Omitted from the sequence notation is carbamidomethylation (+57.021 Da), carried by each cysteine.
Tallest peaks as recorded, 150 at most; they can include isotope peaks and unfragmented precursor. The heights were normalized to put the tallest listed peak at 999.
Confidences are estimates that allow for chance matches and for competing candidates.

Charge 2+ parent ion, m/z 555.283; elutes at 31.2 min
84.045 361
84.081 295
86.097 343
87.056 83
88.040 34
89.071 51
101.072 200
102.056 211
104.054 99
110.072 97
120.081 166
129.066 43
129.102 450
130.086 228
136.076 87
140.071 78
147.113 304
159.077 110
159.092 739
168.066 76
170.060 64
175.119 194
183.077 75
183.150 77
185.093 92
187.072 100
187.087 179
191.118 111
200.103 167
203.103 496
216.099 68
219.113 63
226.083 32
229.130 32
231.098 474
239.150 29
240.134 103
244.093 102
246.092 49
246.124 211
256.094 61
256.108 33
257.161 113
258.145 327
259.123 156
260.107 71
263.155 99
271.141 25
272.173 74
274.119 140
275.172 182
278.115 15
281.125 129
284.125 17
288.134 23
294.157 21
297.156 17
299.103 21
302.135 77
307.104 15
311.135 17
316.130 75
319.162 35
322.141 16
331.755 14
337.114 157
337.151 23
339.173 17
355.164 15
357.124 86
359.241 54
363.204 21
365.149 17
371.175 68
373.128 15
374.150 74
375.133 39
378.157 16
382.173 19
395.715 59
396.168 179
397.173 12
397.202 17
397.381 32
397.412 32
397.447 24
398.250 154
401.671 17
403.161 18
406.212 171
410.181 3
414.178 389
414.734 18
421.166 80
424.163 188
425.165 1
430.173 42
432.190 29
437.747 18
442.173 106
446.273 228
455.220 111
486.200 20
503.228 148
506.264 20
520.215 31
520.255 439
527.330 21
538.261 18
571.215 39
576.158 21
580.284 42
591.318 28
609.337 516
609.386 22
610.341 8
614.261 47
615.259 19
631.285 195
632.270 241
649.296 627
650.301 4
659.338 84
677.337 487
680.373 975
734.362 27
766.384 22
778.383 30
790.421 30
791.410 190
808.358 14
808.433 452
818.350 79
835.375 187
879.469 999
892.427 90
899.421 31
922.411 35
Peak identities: 175.119 (y1) | 359.241 (y3) | 446.273 (y4) | 609.337 (y5) | 680.373 (y6) | 808.433 (y7) | 879.469 (y8) | 231.098 (b2) | 302.135 (b3) | 229.130 (y2-NH3) | 790.421 (y7-H2O) | 791.410 (y7-NH3) | 395.715 (y7-H2O(2+)) | 284.125 (b3-H2O) | 203.103 (a2) | 271.141 (internal AQA) | 322.141 (internal AYS) | 84.045 (E-H2O immonium) | 86.097 (L/I immonium) | 101.072 (Q immonium) | 102.056 (E immonium) | 136.076 (Y immonium) | 610.341 (y5 13C)
Candidates:
1. TEAQAYSLAR, probability 99%
Modified residues: none; Molecular formula: C47H76N14O17; Monoisotopic mass: 1108.5513 Da; Backbone bonds with an ion: 7 of 9; Observed mass: 1108.551 Da
Probably co-isolated: AFNTPGGQYR/2 at m/z 555.77, with 219.113 (b2) | 580.284 (y5) | 677.337 (y6) | 778.383 (y7) | 892.427 (y8)

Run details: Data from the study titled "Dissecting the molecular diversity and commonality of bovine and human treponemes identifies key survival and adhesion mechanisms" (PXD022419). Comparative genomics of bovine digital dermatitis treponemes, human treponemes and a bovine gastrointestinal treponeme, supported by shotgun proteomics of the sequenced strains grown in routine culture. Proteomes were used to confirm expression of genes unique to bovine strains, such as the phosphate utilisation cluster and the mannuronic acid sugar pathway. Proteins were subjected to digestion with trypsin. Recorded on Q Exactive.